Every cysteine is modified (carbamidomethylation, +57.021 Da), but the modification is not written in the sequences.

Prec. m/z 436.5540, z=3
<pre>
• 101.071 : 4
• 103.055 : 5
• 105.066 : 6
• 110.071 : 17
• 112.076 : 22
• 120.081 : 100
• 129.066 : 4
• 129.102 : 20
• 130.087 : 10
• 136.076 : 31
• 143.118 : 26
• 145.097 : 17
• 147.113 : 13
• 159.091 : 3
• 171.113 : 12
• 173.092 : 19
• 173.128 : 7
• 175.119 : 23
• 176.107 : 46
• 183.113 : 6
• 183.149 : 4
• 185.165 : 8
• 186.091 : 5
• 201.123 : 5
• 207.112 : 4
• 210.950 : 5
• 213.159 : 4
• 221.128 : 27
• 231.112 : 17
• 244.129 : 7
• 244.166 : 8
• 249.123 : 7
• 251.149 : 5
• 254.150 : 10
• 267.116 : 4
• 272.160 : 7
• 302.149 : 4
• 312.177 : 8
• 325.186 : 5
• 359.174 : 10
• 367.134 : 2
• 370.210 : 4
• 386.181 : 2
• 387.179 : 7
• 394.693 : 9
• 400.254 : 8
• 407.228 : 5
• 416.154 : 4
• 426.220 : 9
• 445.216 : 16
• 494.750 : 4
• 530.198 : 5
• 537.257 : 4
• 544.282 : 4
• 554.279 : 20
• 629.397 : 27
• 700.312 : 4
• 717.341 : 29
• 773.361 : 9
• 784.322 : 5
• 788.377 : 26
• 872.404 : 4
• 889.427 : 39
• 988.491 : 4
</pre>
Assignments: 101.071 is Q immonium | 110.071 is H immonium | 120.081 is F immonium | 136.076 is Y immonium | 143.118 is int AV-28 | 145.097 is int TA-28 | 171.113 is int AV | 173.092 is int TA | 173.128 is int VT-28 | 175.119 is y1 | 183.113 is int VT-18 | 201.123 is int VT | 221.128 is a2 | 231.112 is b2-18 | 249.123 is b2 | 254.150 is int TAV-18 | 272.160 is int TAV | 302.149 is b3-18 | 312.177 is y2 | 359.174 is y5^2 | 386.181 is y6-17^2 | 394.693 is y6^2 | 426.220 is y3 | 445.216 is y7^2 | 494.750 is y8^2 | 537.257 is y4-17 | 554.279 is y4 | 700.312 is y5-17 | 717.341 is y5 | 788.377 is y6 | 872.404 is y7-17 | 889.427 is y7 | 988.491 is y8
Candidate peptides:
1. FTAVTAYQNHR (99%)
PTMs: none | Elemental formula: C58H86N18O17 | Theoretical neutral mass: 1306.6418 Da | Error: -1.3 ppm | Explained intensity: 67% | Order not fixed by the main ion series: F1-T2

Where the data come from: The sample was taken from Homo sapiens. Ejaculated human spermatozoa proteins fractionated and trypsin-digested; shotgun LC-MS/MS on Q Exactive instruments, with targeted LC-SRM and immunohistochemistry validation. Sample conditions: material: ejaculated spermatozoa. Ion dissociation was performed by HCD.